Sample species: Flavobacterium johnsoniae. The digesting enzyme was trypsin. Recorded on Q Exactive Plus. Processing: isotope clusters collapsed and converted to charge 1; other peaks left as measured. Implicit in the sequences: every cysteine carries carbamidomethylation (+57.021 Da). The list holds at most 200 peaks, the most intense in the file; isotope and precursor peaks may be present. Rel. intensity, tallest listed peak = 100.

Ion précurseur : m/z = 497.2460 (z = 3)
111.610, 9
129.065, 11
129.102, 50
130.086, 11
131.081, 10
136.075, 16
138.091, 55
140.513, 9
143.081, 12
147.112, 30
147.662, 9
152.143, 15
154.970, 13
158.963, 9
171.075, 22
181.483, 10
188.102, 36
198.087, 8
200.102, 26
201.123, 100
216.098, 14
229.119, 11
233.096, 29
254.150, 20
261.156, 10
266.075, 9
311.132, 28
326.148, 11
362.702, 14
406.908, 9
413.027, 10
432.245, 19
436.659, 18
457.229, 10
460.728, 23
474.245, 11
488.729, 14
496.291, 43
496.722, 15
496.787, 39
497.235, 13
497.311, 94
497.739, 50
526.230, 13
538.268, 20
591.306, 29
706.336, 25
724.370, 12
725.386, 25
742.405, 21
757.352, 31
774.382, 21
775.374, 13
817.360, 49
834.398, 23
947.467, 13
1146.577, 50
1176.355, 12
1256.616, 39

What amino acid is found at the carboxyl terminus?
Residue: lysine (K).

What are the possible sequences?
NTQAGALQDSDKNK
Certainty: very high, 99%

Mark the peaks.
y(1)-H2O = 129.102 | y(1)-NH3 = 130.086 | y(2) 2+ = 131.081 | y(1) = 147.112 | a(2) = 188.102 | b(2)-H2O = 198.087 | internal AGA = 200.102 | b(2) = 216.098 | y(2) = 261.156 | b(3)-H2O = 326.148 | y(8) 2+ = 474.245 | b(6)-NH3 = 526.230 | y(10) 2+ = 538.268 | y(5) = 591.306 | y(6) = 706.336 | y(7)-NH3 = 817.360 | y(7) = 834.398 | y(8) = 947.467 | y(11) = 1146.577 | y(12)-H2O = 1256.616